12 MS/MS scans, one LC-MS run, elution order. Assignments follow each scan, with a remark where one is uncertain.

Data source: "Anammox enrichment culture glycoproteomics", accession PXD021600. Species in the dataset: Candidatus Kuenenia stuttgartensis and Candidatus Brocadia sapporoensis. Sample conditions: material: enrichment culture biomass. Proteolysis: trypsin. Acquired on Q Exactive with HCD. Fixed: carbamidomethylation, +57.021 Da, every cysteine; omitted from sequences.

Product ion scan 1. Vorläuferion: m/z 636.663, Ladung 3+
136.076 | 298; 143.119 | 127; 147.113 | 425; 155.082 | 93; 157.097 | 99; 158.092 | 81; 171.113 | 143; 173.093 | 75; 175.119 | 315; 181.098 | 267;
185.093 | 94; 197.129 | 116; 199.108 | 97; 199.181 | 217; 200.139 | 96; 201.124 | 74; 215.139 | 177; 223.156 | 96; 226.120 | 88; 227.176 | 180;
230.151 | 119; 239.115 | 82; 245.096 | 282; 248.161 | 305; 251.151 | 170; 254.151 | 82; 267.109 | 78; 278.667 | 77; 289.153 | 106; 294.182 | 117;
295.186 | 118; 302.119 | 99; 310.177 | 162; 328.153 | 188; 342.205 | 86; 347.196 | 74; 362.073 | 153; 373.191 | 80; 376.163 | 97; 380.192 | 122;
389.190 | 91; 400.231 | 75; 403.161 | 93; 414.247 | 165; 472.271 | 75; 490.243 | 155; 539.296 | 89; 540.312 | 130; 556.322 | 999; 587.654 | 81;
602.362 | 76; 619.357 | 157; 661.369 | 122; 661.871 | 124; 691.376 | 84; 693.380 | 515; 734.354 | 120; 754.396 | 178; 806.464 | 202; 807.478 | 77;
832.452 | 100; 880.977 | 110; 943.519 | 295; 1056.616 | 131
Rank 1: unknown

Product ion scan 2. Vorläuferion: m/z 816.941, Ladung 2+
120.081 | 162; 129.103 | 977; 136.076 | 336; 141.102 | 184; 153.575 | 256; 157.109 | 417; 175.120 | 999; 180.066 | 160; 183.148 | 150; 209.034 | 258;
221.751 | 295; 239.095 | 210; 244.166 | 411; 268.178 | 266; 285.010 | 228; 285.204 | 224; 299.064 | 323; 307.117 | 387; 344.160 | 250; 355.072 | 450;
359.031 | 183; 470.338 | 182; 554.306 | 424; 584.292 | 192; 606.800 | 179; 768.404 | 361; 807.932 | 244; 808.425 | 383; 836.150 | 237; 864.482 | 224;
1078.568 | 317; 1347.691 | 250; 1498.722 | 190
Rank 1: RKPGDVDVEWFKR selected as M+1 (confidence 85%)
Chemical formula: C74H114N22O20; Calculated monoisotopic mass: 1630.8580 Da; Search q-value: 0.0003
Peak identities: 120.081 -> immonium F | 157.109 -> y1-H2O | 175.120 -> y1 | 268.178 -> b2-NH3 | 285.204 -> b2 | 554.306 -> b5 | 768.404 -> b7 | 807.932 -> p-NH3²⁺ | 864.482 -> y6 | 1078.568 -> y8

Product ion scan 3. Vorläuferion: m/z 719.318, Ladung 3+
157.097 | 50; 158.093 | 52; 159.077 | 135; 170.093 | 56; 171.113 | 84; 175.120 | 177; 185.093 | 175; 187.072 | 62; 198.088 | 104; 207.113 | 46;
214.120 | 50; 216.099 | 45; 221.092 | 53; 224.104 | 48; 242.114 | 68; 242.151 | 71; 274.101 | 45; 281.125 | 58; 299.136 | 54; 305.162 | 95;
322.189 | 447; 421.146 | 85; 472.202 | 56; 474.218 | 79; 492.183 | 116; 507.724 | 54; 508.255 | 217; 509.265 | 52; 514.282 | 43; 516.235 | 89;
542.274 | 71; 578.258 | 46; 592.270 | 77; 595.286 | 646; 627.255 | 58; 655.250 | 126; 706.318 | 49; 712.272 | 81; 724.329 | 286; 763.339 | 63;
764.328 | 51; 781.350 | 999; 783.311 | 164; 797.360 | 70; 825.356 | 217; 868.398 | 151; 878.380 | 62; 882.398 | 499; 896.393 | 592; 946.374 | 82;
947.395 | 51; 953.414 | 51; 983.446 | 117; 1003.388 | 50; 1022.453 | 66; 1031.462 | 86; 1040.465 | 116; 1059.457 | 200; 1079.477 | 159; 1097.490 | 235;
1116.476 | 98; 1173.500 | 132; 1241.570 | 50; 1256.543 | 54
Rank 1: IGAYHD[Dehydrated]GEAYGGTTGESGEFR (confidence 70%); IGAYHDGE[Dehydrated]AYGGTTGESGEFR (confidence 15%)
Too few site-determining ions to place the modification firmly.
Peak identities for the leading candidate: 158.093 -> y1-NH3 | 159.077 -> int. GT | 171.113 -> b2 | 175.120 -> y1 | 187.072 -> int. GE | 198.088 -> int. GGT-H2O | 216.099 -> int. GGT | 221.092 -> int. YG | 242.151 -> b3 | 305.162 -> y2-NH3 | 322.189 -> y2 | 421.146 -> int. HD[Dehydrated]GE | 508.255 -> y4 | 514.282 -> a5 | 542.274 -> b5 | 578.258 -> y5-NH3 | 595.286 -> y5 | 706.318 -> y6-H2O | 724.329 -> y6 | 763.339 -> y7-H2O | 764.328 -> y7-NH3 | 781.350 -> y7 | 797.360 -> a8 | 825.356 -> b8 | 868.398 -> a9 | 878.380 -> b9-H2O | 882.398 -> y8 | 896.393 -> b9 | 983.446 -> y9 | 1022.453 -> y10-H2O | 1031.462 -> a10 | 1040.465 -> y10 | 1059.457 -> b10 | 1079.477 -> y11-H2O | 1097.490 -> y11 | 1116.476 -> b11 | 1173.500 -> b12 | 1256.543 -> b13-H2O

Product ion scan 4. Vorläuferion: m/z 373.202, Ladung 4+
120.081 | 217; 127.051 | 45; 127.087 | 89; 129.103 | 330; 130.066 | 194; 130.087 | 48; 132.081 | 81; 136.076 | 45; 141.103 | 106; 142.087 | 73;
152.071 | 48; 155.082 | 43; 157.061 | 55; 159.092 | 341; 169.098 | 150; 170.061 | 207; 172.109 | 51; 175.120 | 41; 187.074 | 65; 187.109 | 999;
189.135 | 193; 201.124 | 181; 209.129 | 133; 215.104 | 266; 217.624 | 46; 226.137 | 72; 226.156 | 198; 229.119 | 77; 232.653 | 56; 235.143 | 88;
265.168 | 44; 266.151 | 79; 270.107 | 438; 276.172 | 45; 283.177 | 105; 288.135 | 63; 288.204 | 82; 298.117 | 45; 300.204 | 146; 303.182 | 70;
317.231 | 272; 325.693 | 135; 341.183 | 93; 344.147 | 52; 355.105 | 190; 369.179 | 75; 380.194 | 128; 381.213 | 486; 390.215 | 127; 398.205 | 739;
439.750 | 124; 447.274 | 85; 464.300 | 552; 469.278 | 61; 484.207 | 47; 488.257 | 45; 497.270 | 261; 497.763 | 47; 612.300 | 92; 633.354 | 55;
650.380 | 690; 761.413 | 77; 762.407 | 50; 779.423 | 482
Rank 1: KPGDVDVEWFKR[Methyl] (confidence 85%)
Chemical formula: C69H104N18O19; Calculated monoisotopic mass: 1488.7725 Da; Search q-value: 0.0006
Peak identities: 120.081 -> immonium F | 127.087 -> int. PG-CO | 155.082 -> int. PG | 159.092 -> immonium W | 172.109 -> y1-NH3 | 187.109 -> int. DV-CO | 189.135 -> y1 | 201.124 -> int. VE-CO | 209.129 -> b2-NH3 | 215.104 -> int. DV | 226.156 -> b2 | 229.119 -> int. VE | 232.653 -> y3²⁺ | 265.168 -> b3-H2O | 266.151 -> b3-NH3 | 270.107 -> int. PGD | 276.172 -> int. FK | 283.177 -> b3 | 300.204 -> y2-NH3 | 317.231 -> y2 | 325.693 -> y4²⁺ | 344.147 -> int. DVE | 369.179 -> int. PGDV | 380.194 -> b4-H2O | 381.213 -> y5-H2O²⁺ | 390.215 -> y5²⁺ | 398.205 -> b4 | 439.750 -> y6²⁺ | 447.274 -> y3-NH3 | 464.300 -> y3 | 469.278 -> a5 | 484.207 -> int. PGDVD | 488.257 -> y7-H2O²⁺ | 497.270 -> b5 | 612.300 -> b6 | 633.354 -> y4-NH3 | 650.380 -> y4 | 761.413 -> y5-H2O | 779.423 -> y5

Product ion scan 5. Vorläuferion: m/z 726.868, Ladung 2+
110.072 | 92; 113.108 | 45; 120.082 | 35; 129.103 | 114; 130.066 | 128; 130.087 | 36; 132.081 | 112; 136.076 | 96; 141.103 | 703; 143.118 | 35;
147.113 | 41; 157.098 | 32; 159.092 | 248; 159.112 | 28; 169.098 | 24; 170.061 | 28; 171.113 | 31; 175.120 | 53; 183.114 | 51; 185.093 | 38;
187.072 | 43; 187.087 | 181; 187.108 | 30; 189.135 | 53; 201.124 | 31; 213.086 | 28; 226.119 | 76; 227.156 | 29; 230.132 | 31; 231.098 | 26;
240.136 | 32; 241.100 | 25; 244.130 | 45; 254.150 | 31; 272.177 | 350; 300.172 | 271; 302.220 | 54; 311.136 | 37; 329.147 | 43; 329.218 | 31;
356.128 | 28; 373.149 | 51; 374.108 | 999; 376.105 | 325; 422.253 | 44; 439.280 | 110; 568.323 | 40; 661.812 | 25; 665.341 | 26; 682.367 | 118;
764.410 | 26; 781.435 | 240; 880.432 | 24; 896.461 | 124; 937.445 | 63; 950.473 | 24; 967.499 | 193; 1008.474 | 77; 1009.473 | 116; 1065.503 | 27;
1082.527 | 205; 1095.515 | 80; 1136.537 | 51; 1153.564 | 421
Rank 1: LWADADVNEHLR[Methyl] (confidence 85%)
Chemical formula: C64H97N19O20; Calculated monoisotopic mass: 1451.7157 Da; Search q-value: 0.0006
Peak identities: 110.072 -> immonium H | 159.092 -> immonium W | 187.072 -> int. AD | 189.135 -> y1 | 272.177 -> a2 | 300.172 -> b2 | 302.220 -> y2 | 329.147 -> int. DVN | 422.253 -> y3-NH3 | 439.280 -> y3 | 568.323 -> y4 | 661.812 -> y11-NH3²⁺ | 665.341 -> y5-NH3 | 682.367 -> y5 | 764.410 -> y6-NH3 | 781.435 -> y6 | 896.461 -> y7 | 950.473 -> y8-NH3 | 967.499 -> y8 | 1065.503 -> y9-NH3 | 1082.527 -> y9 | 1136.537 -> y10-NH3 | 1153.564 -> y10

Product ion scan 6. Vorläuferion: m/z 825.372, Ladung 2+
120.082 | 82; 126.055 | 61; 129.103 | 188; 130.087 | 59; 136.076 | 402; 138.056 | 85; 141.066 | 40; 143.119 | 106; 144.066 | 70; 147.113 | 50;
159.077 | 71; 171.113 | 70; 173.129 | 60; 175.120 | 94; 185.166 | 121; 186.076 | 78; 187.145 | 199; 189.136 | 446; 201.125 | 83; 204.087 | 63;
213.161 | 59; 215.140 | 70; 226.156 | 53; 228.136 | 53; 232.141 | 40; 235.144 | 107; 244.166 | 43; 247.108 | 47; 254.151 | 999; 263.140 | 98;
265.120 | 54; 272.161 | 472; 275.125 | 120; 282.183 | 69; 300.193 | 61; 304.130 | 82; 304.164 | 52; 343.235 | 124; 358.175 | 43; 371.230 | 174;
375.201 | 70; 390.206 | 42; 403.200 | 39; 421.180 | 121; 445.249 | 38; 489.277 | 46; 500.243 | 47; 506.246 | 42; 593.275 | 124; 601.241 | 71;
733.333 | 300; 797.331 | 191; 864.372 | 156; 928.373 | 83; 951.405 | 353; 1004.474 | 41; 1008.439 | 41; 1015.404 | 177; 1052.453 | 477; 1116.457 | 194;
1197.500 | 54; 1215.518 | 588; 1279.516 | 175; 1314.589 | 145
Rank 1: ASIVYTSMGM[Oxidation]SMADR[Methyl] (confidence 65%); ASIVYTSMGM[Oxidation]SMAD[Methyl]R (confidence 20%)
Too few site-determining ions to place the modification firmly.
Peak identities for the leading candidate: 136.076 -> immonium Y | 141.066 -> b2-H2O | 159.077 -> b2 | 173.129 -> int. SI-CO | 185.166 -> int. IV-CO | 189.136 -> y1 | 201.125 -> int. SI | 213.161 -> int. IV | 235.144 -> int. VY-CO | 244.166 -> a3 | 247.108 -> int. YT-H2O | 254.151 -> b3-H2O | 263.140 -> int. VY | 265.120 -> int. YT | 272.161 -> b3 | 282.183 -> int. SIV-H2O | 300.193 -> int. SIV | 304.164 -> y2 | 343.235 -> a4 | 358.175 -> y3-NH3 | 371.230 -> b4 | 375.201 -> y3 | 506.246 -> y4 | 593.275 -> y5 | 733.333 -> y7-CH4SO | 797.331 -> y7 | 864.372 -> y8-CH4SO | 928.373 -> y8 | 951.405 -> y9-CH4SO | 1015.404 -> y9 | 1052.453 -> y10-CH4SO | 1116.457 -> y10 | 1215.518 -> y11-CH4SO | 1279.516 -> y11 | 1314.589 -> y12-CH4SO

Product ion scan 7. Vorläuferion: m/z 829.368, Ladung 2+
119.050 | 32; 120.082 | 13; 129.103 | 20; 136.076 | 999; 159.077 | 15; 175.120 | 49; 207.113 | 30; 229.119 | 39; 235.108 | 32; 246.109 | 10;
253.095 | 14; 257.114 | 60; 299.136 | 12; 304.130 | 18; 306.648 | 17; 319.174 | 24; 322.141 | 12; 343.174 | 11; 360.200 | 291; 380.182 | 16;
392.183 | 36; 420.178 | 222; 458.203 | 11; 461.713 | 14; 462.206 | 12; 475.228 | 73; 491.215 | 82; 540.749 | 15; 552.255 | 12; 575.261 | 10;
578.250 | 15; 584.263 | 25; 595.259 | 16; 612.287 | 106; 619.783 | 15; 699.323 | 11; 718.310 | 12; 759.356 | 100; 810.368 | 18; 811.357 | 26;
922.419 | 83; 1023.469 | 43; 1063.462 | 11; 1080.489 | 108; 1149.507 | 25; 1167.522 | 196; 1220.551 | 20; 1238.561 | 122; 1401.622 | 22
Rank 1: [Formyl]-DIYASGTYFHDGGAR (confidence 90%)
Chemical formula: C73H100N20O25; Calculated monoisotopic mass: 1656.7168 Da; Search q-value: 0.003
Peak identities: 120.082 -> immonium F | 136.076 -> immonium Y | 159.077 -> int. AS | 175.120 -> y1 | 207.113 -> int. YA-CO | 229.119 -> a2 | 235.108 -> int. YA | 246.109 -> int. SGT | 253.095 -> int. HD | 257.114 -> b2 | 304.130 -> int. YAS-H2O | 322.141 -> int. YAS | 343.174 -> y4-NH3 | 360.200 -> y4 | 380.182 -> y7²⁺ | 392.183 -> a3 | 420.178 -> b3 | 458.203 -> y5-NH3 | 461.713 -> y8²⁺ | 475.228 -> y5 | 491.215 -> b4 | 540.749 -> y10²⁺ | 575.261 -> y11-H2O²⁺ | 578.250 -> b5 | 584.263 -> y11²⁺ | 595.259 -> y6-NH3 | 612.287 -> y6 | 619.783 -> y12²⁺ | 718.310 -> b7-H2O | 759.356 -> y7 | 922.419 -> y8 | 1023.469 -> y9 | 1063.462 -> y10-NH3 | 1080.489 -> y10 | 1149.507 -> y11-H2O | 1167.522 -> y11 | 1220.551 -> y12-H2O | 1238.561 -> y12 | 1401.622 -> y13

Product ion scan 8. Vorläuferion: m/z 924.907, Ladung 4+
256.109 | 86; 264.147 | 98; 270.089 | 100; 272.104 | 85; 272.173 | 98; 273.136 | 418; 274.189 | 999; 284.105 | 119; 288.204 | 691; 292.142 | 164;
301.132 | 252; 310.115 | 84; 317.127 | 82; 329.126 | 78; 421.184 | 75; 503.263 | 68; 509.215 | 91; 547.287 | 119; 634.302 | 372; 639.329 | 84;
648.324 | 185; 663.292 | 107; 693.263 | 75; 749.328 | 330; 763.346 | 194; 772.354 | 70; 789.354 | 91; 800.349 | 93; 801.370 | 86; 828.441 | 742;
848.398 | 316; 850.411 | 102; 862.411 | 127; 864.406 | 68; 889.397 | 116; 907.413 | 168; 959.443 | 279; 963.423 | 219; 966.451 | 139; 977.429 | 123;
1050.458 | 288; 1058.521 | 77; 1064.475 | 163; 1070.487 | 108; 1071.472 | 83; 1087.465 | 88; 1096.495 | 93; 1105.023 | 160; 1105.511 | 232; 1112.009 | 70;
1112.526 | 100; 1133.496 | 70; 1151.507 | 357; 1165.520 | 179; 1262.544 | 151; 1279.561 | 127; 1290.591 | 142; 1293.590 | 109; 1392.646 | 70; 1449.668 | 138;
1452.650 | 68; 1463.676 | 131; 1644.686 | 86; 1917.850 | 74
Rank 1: NWS[Formyl]NYTWHGDQAPGHPFSHGLQTSDVDMNDVR (confidence 55%); [Formyl]-NWSNYTWHGDQAPGHPFSHGLQTSDVDMNDVR (confidence 30%)
Too few site-determining ions to place the modification firmly.
Peak identities for the leading candidate: 273.136 -> a2 | 274.189 -> y2 | 284.105 -> b2-NH3 | 292.142 -> int. PGH | 301.132 -> b2 | 310.115 -> int. HGD | 503.263 -> y4 | 634.302 -> y5 | 639.329 -> int. PFSHGL | 693.263 -> b5 | 749.328 -> y6 | 848.398 -> y7 | 959.443 -> y17²⁺ | 963.423 -> y8 | 1050.458 -> y9 | 1096.495 -> y20-NH3²⁺ | 1105.023 -> y20²⁺ | 1133.496 -> y10-H2O | 1151.507 -> y10 | 1262.544 -> y11-NH3 | 1279.561 -> y11 | 1290.591 -> y24²⁺ | 1392.646 -> y12 | 1449.668 -> y13

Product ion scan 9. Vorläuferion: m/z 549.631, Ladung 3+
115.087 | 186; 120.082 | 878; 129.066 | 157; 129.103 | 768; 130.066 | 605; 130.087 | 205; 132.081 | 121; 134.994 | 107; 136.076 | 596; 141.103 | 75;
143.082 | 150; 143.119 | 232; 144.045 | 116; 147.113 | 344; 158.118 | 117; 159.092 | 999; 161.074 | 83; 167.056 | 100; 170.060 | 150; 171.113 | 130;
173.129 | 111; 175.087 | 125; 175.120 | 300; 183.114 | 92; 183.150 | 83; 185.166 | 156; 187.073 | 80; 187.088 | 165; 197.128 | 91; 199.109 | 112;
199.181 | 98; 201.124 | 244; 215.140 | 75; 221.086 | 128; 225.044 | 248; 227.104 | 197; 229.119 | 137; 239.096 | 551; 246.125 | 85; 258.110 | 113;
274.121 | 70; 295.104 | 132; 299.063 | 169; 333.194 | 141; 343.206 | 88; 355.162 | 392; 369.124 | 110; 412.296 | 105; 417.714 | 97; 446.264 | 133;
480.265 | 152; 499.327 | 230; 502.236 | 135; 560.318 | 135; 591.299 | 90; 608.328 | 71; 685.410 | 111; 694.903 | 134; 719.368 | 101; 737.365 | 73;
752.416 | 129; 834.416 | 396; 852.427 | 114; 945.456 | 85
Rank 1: K[Methyl]VGISWQPEQFWK (confidence 85%)
Chemical formula: C80H115N19O19; Calculated monoisotopic mass: 1645.8617 Da; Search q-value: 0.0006
Peak identities: 120.082 -> immonium F | 129.103 -> y1-H2O | 130.087 -> y1-NH3 | 141.103 -> b3-H2O²⁺ | 147.113 -> y1 | 159.092 -> immonium W | 333.194 -> y2 | 343.206 -> b6²⁺ | 355.162 -> int. QPE | 412.296 -> b4 | 417.714 -> y6²⁺ | 480.265 -> y3 | 499.327 -> b5 | 502.236 -> int. PEQF | 591.299 -> y4-NH3 | 608.328 -> y4 | 685.410 -> b6 | 719.368 -> y5-H2O | 737.365 -> y5 | 834.416 -> y6 | 945.456 -> y7-NH3

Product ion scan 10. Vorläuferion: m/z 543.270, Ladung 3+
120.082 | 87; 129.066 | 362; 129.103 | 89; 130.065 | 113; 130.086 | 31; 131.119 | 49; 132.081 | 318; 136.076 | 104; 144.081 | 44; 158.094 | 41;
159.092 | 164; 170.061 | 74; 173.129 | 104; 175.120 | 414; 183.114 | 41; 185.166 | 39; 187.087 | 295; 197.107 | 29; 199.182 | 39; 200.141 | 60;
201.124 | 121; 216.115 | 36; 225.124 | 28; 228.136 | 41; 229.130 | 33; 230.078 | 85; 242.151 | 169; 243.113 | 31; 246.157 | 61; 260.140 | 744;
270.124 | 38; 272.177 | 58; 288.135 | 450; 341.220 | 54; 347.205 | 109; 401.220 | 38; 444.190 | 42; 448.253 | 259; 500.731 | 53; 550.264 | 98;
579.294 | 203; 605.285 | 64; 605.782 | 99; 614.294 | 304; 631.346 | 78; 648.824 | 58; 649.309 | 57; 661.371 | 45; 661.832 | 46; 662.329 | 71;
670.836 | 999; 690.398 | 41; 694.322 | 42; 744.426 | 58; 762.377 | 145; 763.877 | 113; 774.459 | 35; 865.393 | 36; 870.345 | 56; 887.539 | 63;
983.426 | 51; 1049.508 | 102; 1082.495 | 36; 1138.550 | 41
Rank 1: TWIQVIGNDMTTAR and a sodium ion in place of a proton (+21.982 Da), position not fixed by the fragments (confidence 90%)
Peak identities: 158.094 -> y1-NH3 | 159.092 -> immonium W | 175.120 -> y1 | 200.141 -> int. QV-CO | 216.115 -> y4-NH3²⁺ | 228.136 -> int. QV | 229.130 -> y2-NH3 | 242.151 -> int. IQ | 246.157 -> y2 | 260.140 -> a2 | 270.124 -> b2-H2O | 288.135 -> b2 | 341.220 -> int. IQV | 347.205 -> y3 | 401.220 -> b3 | 444.190 -> y8²⁺ | 448.253 -> y4 | 500.731 -> y9²⁺ | 550.264 -> y10²⁺ | 579.294 -> y5 | 605.285 -> y11-H2O²⁺ | 605.782 -> y11-NH3²⁺ | 614.294 -> y11²⁺ | 661.832 -> y12-H2O²⁺ | 662.329 -> y12-NH3²⁺ | 670.836 -> y12²⁺ | 763.877 -> y13²⁺ | 870.345 -> y8-NH3 | 983.426 -> y9-NH3 | 1049.508 -> b9 | 1082.495 -> y10-NH3

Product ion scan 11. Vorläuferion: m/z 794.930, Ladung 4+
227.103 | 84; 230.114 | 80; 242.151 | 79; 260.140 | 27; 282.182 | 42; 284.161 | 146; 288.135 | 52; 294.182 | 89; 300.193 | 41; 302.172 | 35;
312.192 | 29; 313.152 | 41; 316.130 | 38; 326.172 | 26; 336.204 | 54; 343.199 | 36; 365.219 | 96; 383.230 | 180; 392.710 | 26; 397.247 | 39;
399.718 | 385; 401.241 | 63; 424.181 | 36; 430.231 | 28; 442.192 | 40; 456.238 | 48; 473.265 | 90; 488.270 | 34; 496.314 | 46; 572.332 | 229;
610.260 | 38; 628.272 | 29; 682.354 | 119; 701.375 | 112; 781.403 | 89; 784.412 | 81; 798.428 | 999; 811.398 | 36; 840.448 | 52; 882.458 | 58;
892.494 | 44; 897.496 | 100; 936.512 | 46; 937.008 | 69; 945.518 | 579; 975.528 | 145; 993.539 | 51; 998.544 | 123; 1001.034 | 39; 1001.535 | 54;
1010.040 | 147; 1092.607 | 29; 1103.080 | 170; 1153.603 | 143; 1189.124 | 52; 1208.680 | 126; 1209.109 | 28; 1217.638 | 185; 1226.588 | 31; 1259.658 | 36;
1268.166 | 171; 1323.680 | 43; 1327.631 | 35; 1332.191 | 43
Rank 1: VISTIQTGATWEPLGREEPLTVPEVHFR[Methyl] (confidence 85%)
Chemical formula: C144H226N38O43; Calculated monoisotopic mass: 3175.6666 Da; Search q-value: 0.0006
Peak identities: 227.103 -> int. EP | 230.114 -> int. QT | 242.151 -> int. IQ | 260.140 -> int. TW-CO | 282.182 -> b3-H2O | 284.161 -> int. IST-H2O | 288.135 -> int. TW | 294.182 -> int. PLT-H2O | 300.193 -> b3 | 302.172 -> int. IST | 312.192 -> int. PLT | 316.130 -> int. WE | 326.172 -> int. VPE | 336.204 -> y2 | 343.199 -> int. TIQ | 383.230 -> b4-H2O | 399.718 -> y6²⁺ | 401.241 -> b4 | 430.231 -> int. STIQ | 456.238 -> y3-NH3 | 473.265 -> y3 | 496.314 -> b5-H2O | 572.332 -> y4 | 682.354 -> int. PLGREE | 701.375 -> y5 | 781.403 -> y6-NH3 | 798.428 -> y6 | 840.448 -> y14²⁺ | 897.496 -> y7 | 936.512 -> y16-H2O²⁺ | 937.008 -> y16-NH3²⁺ | 945.518 -> y16²⁺ | 998.544 -> y8 | 1001.034 -> y17-H2O²⁺ | 1001.535 -> y17-NH3²⁺ | 1010.040 -> y17²⁺ | 1103.080 -> y18²⁺ | 1153.603 -> y19²⁺ | 1189.124 -> y20²⁺ | 1208.680 -> y10 | 1209.109 -> y21-NH3²⁺ | 1217.638 -> y21²⁺ | 1268.166 -> y22²⁺ | 1323.680 -> y23-NH3²⁺ | 1332.191 -> y23²⁺

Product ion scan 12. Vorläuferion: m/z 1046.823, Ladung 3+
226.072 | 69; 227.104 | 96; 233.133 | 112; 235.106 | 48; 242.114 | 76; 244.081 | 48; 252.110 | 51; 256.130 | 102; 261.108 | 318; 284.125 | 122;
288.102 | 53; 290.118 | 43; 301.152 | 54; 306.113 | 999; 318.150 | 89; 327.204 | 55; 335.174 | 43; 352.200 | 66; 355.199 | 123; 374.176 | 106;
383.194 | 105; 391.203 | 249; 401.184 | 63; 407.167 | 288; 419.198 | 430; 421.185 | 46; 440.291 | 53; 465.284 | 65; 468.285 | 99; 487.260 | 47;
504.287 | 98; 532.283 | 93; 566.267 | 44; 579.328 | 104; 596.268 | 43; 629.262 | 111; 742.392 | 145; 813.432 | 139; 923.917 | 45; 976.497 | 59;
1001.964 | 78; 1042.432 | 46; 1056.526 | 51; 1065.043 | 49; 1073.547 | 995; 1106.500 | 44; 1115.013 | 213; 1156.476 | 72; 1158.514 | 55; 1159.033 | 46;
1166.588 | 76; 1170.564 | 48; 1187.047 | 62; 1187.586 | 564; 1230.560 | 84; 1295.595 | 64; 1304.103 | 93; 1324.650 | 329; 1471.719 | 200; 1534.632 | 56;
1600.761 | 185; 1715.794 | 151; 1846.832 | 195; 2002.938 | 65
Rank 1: TGM[Oxidation]IIFSGSPEGVMDEFHNPYAYNLYR[Methyl] (confidence 90%)
Chemical formula: C142H204N34O43S2; Calculated monoisotopic mass: 3137.4263 Da; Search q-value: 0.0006
Peak identities: 227.104 -> int. PE | 242.114 -> b3-CH4SO | 252.110 -> int. HN | 284.125 -> int. PEG | 288.102 -> b3-H2O | 306.113 -> b3 | 318.150 -> int. GM[Oxidation]I | 335.174 -> y2-NH3 | 352.200 -> y2 | 355.199 -> b4-CH4SO | 383.194 -> int. PEGV | 391.203 -> a4 | 401.184 -> b4-H2O | 419.198 -> b4 | 465.284 -> y3 | 468.285 -> b5-CH4SO | 504.287 -> a5 | 532.283 -> b5 | 579.328 -> y4 | 629.262 -> int. PEGVMD | 742.392 -> y5 | 813.432 -> y6 | 923.917 -> y14²⁺ | 976.497 -> y7 | 1001.964 -> y16²⁺ | 1056.526 -> y8-NH3 | 1073.547 -> y8 | 1106.500 -> y18-NH3²⁺ | 1115.013 -> y18²⁺ | 1170.564 -> y9-NH3 | 1187.047 -> y20²⁺ | 1187.586 -> y9 | 1230.560 -> y21²⁺ | 1304.103 -> y22²⁺ | 1324.650 -> y10 | 1471.719 -> y11 | 1600.761 -> y12 | 1715.794 -> y13 | 1846.832 -> y14 | 2002.938 -> y16